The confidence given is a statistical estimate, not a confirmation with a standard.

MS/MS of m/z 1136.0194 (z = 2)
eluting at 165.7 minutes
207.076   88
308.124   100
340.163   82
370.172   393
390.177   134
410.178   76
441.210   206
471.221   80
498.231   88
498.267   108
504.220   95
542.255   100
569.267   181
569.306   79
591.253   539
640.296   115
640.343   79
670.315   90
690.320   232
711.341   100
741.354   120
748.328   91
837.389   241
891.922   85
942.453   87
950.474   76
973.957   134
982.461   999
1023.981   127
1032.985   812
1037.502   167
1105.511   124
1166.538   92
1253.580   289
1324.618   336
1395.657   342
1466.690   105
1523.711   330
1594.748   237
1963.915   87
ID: [+43.0058]-YTPSGQAGAAASESLFVSNHAY
Reliability: almost certain, 99%
Alternative assignments: nothing close
Elemental formula: C99H143N27O35 | Mass error: +0.1 ppm | Bond coverage: 16 of 21 | Taxon: Homo sapiens | Order taken from the database: P3-Q6, H20-Y22
What each peak is:
- 390.18: y3
- 504.22: y4
- 591.25: y5
- 690.32: y6
- 837.39: y7
- 950.47: y8
- 1037.50: y9
- 1166.54: y10
- 1253.58: y11
- 1324.62: y12
- 1395.66: y13
- 1466.69: y14
- 1523.71: y15
- 1594.75: y16
- 1963.92: y20
- 982.46: y20^2
- 1032.99: y21^2
- 207.08: b1
- 308.12: b2
- 748.33: b7
- 973.96: y20-NH3^2
- 1023.98: y21-H2O^2
- 370.17: int(PSGQ)
- 410.18: int(SNHA)
- 441.21: int(PSGQA)
- 498.23: int(PSGQAG)

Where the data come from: Species: Homo sapiens. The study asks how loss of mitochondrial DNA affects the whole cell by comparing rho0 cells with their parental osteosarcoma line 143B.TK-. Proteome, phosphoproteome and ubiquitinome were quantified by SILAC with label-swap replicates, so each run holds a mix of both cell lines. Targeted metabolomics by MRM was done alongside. Conditions of this sample: material: cells; strain: 143B.TK- and its rho0 derivative (mixed); method: SILAC labelling, Q Exactive; silac mix: rho0 cells versus parental 143B.TK- cells. Fragmentation by HCD.